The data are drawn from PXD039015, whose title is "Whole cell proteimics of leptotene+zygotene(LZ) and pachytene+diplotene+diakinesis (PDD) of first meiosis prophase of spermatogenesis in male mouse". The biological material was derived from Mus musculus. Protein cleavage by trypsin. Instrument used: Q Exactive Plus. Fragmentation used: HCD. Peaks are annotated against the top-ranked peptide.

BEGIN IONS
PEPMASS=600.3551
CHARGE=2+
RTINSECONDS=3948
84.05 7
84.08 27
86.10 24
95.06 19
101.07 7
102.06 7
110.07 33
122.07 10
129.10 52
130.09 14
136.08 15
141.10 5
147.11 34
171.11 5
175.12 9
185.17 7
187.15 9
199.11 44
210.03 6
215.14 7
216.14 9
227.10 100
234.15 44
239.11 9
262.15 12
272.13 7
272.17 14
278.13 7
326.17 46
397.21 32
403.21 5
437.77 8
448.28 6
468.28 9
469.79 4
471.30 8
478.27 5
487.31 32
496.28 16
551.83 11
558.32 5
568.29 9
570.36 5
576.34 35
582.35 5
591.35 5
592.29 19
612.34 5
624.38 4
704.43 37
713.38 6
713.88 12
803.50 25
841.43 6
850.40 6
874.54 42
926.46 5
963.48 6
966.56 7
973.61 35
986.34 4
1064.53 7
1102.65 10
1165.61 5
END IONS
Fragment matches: 147.11 (y1+), 234.15 (y2+), 448.28 (y4+), 576.34 (y6+), 704.43 (y7+), 803.50 (y8+), 874.54 (y9+), 437.77 (y9++), 973.61 (y10+), 487.31 (y10++), 1102.65 (y11+), 551.83 (y11++), 227.10 (b2+), 326.17 (b3+), 397.21 (b4+), 496.28 (b5+), 624.38 (b6+), 966.56 (b10+), 129.10 (y1-H2O+), 130.09 (y1-NH3+), 216.14 (y2-H2O+), 558.32 (y6-H2O+), 478.27 (b5-H2O+), 199.11 (a2+), 468.28 (a5+), 591.35 (precursor-H2O++), 171.11 (int VA), 187.15 (int TI-CO), 215.14 (int TI), 84.05 (imm E-H2O), 84.08 (imm K-NH3), 86.10 (imm L/I), 102.06 (imm E)
Leading candidate: PEVAVKGATISK (confident, 99%)
Mods: none | Formula: C53H94N14O17 | Theoretical neutral mass: 1198.6921 Da | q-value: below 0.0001 | Protein match: Histone H2B type 1-A (H2bc1, P70696) | Neutral mass: 1198.696 Da | Order not fixed by the main ion series: G7-A8, T9-I10